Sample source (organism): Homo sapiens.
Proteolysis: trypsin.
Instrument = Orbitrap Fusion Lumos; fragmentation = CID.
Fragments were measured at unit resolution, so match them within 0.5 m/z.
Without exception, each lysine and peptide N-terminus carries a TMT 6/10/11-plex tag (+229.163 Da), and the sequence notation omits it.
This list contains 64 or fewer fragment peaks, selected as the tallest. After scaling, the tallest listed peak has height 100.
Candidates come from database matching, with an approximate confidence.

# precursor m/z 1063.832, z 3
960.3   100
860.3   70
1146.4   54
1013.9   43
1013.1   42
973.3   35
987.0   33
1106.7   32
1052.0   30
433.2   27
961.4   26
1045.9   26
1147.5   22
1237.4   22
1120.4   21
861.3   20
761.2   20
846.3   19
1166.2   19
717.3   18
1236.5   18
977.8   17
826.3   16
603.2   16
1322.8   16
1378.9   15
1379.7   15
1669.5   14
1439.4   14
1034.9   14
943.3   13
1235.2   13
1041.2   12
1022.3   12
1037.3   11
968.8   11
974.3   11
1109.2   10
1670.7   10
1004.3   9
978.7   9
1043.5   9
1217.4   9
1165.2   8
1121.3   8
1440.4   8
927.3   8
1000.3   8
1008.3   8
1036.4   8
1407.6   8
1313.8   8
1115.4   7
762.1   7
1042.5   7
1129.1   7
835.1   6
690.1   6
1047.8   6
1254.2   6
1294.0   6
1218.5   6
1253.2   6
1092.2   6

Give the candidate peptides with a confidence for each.
TDEDAVLM(ox)DGM(ox)TESDTASVNENGLGK
Posterior probability: 99%

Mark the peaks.
433.2: y2, 603.2: y4, 717.3: y5, 846.3: y6, 960.3: y7, 1146.4: y9, 1109.2: y19++, 1165.2: y20++, 690.1: b4, 761.2: b5, 860.3: b6, 973.3: b7, 1120.4: b8, 1439.4: b11, 1669.5: b13, 835.1: b13++, 987.0: b16++, 1022.3: b17++, 1115.4: b19++, 1237.4: b21++, 1294.0: b22++, 1322.8: b23++, 1378.9: b24++, 1407.6: b25++, 943.3: y7-NH3, 1042.5: y8-NH3, 968.8: y17-H2O++, 1217.4: b9-H2O, 826.3: b13-H2O++, 927.3: b15-H2O++, 1013.1: b17-H2O++, 977.8: y17++ or b16-H2O++, 762.1: b5 isotope, 861.3: b6 isotope, 961.4: y7 isotope, 974.3: b7 isotope, 1121.3: b8 isotope, 1147.5: y9 isotope, 1218.5: b9-H2O isotope, 1440.4: b11 isotope, 1670.7: b13 isotope

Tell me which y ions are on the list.
y2, y4, y5, y6, y7, y9, y19 and y20.